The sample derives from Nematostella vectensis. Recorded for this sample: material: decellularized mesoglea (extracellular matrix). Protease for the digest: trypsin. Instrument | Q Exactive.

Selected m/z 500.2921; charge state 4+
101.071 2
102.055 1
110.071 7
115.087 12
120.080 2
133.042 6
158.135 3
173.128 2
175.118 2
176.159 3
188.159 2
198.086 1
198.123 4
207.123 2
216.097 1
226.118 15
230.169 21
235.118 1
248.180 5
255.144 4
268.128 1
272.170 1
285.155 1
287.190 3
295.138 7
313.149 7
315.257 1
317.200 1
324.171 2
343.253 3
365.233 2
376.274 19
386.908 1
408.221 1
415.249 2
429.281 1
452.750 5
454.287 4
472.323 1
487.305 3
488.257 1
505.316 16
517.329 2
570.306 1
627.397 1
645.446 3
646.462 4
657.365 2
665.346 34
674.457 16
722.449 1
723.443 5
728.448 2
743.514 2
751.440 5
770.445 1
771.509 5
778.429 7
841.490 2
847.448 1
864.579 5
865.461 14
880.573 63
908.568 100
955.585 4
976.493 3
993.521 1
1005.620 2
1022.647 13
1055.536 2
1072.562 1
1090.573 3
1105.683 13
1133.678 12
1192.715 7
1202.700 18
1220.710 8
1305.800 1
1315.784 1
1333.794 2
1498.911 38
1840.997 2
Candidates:
- (+229.16)-SK(+229.16)PHPQSLC(+57.02)EK(+229.16), probability 0.99
Mods: a TMT 6/10/11-plex tag on the N-terminus, a TMT 6/10/11-plex tag on K2, carbamidomethylation on C9 and a TMT 6/10/11-plex tag on K11
Calculated monoisotopic mass: 1997.1337 Da
Share of listed intensity explained: 74%
Backbone bonds with an ion: 10 of 10
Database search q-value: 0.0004
Observed mass: 1997.139 Da
Stretches of unproven order: none
Peaks accounted for:
m/z 908.57: b4
m/z 880.57: a4
m/z 665.35: y3
m/z 230.17: tag ion
m/z 376.27: y1
m/z 1202.70: b7-H2O
m/z 505.32: y2
m/z 674.46: b2
m/z 226.12: int(PQ)
m/z 865.46: y5
m/z 1105.68: a6
m/z 1133.68: b6
m/z 1220.71: b7
m/z 313.15: int(PQS)
m/z 1192.72: a7
m/z 110.07: imm H
m/z 778.43: y4
m/z 295.14: int(PQS-H2O)
m/z 133.04: imm C(cam)
m/z 771.51: b3
m/z 198.12: int(PQ-CO)
m/z 646.46: a2
m/z 487.31: y2-H2O
m/z 1090.57: y7
m/z 976.49: y6-NH3
m/z 324.17: y3-H2O++
m/z 743.51: a3
m/z 1005.62: b5
m/z 207.12: int(PH-CO)
m/z 101.07: imm Q
m/z 1333.79: b8
m/z 198.09: int(QS-H2O)
m/z 993.52: y6
m/z 847.45: y5-H2O
m/z 317.20: b1
m/z 102.06: imm E
m/z 488.26: y6-H2O++
m/z 1305.80: a8
m/z 1315.78: b8-H2O
m/z 235.12: int(PH)
m/z 216.10: int(QS)
m/z 1072.56: y7-H2O